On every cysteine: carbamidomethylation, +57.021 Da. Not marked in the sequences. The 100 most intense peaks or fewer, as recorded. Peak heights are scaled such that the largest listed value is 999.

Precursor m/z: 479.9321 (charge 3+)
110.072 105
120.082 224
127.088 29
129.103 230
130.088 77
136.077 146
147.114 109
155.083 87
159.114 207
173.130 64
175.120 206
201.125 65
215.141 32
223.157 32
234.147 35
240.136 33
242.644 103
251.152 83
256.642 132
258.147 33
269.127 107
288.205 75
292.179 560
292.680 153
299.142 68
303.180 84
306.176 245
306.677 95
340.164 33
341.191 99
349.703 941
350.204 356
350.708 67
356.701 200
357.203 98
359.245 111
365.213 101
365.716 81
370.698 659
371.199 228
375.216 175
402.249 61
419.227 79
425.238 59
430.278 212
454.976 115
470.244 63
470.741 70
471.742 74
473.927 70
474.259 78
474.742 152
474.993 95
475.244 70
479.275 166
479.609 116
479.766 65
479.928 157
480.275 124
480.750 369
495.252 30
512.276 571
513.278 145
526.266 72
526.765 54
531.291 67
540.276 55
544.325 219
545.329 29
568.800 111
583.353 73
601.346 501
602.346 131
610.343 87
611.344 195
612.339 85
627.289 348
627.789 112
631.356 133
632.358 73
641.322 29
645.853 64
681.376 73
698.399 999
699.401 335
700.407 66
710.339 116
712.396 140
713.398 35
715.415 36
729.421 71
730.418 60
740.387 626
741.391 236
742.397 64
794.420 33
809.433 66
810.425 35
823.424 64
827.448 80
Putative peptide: FARHVEPGNAAIR (0.99)
Theoretical neutral mass: 1436.7637 Da | Precursor mass error: +7.5 ppm | Backbone bonds with an ion: 12 of 12 | Protein's organism: Homo sapiens | Neutral mass: 1436.774 Da
Fragment ions: 175.120 (y1) | 288.205 (y2) | 359.245 (y3) | 430.278 (y4) | 544.325 (y5) | 601.346 (y6) | 698.399 (y7) | 349.703 (y7(2+)) | 827.448 (y8) | 610.343 (y11(2+)) | 645.853 (y12(2+)) | 375.216 (b3) | 512.276 (b4) | 256.642 (b4(2+)) | 611.344 (b5) | 306.176 (b5(2+)) | 740.387 (b6) | 370.698 (b6(2+)) | 419.227 (b7(2+)) | 540.276 (b10(2+)) | 681.376 (y7-NH3) | 341.191 (y7-NH3(2+)) | 809.433 (y8-H2O) | 810.425 (y8-NH3) | 495.252 (b4-NH3) | 583.353 (a5) | 712.396 (a6) | 473.927 (parent-H2O(3+)) | 474.259 (parent-NH3(3+)) | 479.928 (parent(3+)) | 127.088 (internal PG-CO) | 155.083 (internal PG) | 269.127 (internal PGN) | 340.164 (internal PGNA) | 110.072 (imm H) | 120.082 (imm F) | 306.677 (b5(2+) isotope) | 350.204 (y7(2+) isotope) | 350.708 (y7(2+) 2nd isotope) | 371.199 (b6(2+) isotope) | 513.278 (b4 isotope) | 545.329 (y5 isotope) | 602.346 (y6 isotope) | 699.401 (y7 isotope) | 700.407 (y7 2nd isotope) | 713.398 (a6 isotope) | 741.391 (b6 isotope) | 742.397 (b6 2nd isotope)

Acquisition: Organism: Homo sapiens. enzyme=trypsin. The fragments were produced by HCD.